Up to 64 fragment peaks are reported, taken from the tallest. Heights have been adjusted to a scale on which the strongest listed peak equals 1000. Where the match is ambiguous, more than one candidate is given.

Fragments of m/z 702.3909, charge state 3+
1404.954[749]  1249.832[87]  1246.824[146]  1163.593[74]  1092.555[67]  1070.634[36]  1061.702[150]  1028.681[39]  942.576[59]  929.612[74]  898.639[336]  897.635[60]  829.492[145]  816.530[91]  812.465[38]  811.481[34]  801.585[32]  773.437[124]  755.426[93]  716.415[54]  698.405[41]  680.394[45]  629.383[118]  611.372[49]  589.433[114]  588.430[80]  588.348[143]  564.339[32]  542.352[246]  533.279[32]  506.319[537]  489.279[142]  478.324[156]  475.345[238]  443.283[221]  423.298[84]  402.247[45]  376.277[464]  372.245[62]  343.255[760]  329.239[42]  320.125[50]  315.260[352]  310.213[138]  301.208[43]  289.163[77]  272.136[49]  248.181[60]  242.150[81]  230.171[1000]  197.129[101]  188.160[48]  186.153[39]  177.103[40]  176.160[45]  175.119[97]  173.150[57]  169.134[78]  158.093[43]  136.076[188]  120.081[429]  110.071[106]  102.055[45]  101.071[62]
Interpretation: (+229.16)-AAAVSSGFDGAIQLVSLGGR
Est. probability: 99%
PTMs: a TMT 6/10/11-plex tag on the N-terminus
Theoretical neutral mass: 2104.1480 Da
Matched intensity: 40%
Bonds covered: 16 of 19
From protein: Agrin (AGRN, O00468)
What each peak is:
1404.954[749][unknown]  1249.832[87][unknown]  1246.824[146][unknown]  1163.593[74][b11]  1092.555[67][b10]  1070.634[36][y11]  1061.702[150][unknown]  1028.681[39][unknown]  942.576[59][y9]  929.612[74][unknown]  898.639[336][unknown]  897.635[60][unknown]  829.492[145][y8]  816.530[91][unknown]  812.465[38][y8-NH3]  811.481[34][y8-H2O]  801.585[32][unknown]  773.437[124][b7]  755.426[93][b7-H2O]  716.415[54][b6]  698.405[41][b6-H2O]  680.394[45][unknown]  629.383[118][b5]  611.372[49][b5-H2O]  589.433[114][unknown]  588.430[80][unknown]  588.348[143][y6]  564.339[32][unknown]  542.352[246][b4]  533.279[32][unknown]  506.319[537][unknown]  489.279[142][y5]  478.324[156][unknown]  475.345[238][unknown]  443.283[221][b3]  423.298[84][unknown]  402.247[45][y4]  376.277[464][unknown]  372.245[62][b2]  343.255[760][unknown]  329.239[42][unknown]  320.125[50][GFD internal]  315.260[352][unknown]  310.213[138][unknown]  301.208[43][b1]  289.163[77][y3]  272.136[49][y3-NH3]  248.181[60][unknown]  242.150[81][AAV internal]  230.171[1000][intact tag]  197.129[101][unknown]  188.160[48][unknown]  186.153[39][unknown]  177.103[40][unknown]  176.160[45][unknown]  175.119[97][y1]  173.150[57][unknown]  169.134[78][unknown]  158.093[43][y1-NH3]  136.076[188][unknown]  120.081[429][immonium F]  110.071[106][unknown]  102.055[45][unknown]  101.071[62][immonium Q]

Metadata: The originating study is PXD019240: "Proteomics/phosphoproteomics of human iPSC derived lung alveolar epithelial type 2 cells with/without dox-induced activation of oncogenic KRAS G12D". The sample derives from Homo sapiens. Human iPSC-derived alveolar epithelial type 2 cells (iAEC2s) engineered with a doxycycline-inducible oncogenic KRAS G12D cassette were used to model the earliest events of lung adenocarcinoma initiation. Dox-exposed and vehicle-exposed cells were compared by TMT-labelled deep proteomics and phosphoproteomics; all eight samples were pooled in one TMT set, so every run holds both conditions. Experimental condition: strain: iPSC line with NKX2-1 GFP and SFTPC tdTomato reporters; material: iPSC-derived alveolar epithelial type 2 cells; genotype: doxycycline-inducible KRAS G12D in AAVS1; extract: whole proteome; tmt mix: doxycycline vs vehicle. The digestion used trypsin. What were the spectra measured on? Q Exactive HF-X. Fragment peaks have been charge-reduced to 1+ wherever their charge could be determined.